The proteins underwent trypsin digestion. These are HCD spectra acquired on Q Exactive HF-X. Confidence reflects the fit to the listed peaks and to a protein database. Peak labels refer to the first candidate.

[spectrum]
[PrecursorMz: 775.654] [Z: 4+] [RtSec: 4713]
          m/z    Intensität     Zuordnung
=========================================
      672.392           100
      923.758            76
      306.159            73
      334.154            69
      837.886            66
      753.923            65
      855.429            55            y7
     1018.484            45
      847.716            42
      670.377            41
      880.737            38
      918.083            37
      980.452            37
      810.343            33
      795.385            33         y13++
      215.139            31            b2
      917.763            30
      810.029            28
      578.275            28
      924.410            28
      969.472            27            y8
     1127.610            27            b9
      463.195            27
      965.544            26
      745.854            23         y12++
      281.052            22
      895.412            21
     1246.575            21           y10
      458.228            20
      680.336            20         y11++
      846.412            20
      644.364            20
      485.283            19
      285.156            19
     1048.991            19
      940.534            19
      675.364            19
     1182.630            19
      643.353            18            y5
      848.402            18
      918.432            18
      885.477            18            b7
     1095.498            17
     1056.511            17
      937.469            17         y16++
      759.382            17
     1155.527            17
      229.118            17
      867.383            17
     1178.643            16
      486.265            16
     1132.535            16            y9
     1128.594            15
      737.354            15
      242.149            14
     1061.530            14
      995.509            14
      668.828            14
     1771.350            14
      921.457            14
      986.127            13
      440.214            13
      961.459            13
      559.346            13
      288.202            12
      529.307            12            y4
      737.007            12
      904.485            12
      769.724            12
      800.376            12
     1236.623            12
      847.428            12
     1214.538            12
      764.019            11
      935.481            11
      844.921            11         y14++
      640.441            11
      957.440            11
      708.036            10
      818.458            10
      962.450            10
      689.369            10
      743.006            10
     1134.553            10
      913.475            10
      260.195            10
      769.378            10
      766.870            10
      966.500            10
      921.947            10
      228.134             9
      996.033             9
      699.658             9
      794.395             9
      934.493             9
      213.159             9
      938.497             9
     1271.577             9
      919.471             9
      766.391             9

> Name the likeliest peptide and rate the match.
1. TIIKWQDLEVGQVVMLNYNPDNPKER | 0.99

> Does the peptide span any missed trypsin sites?
2, located after K4 and K24.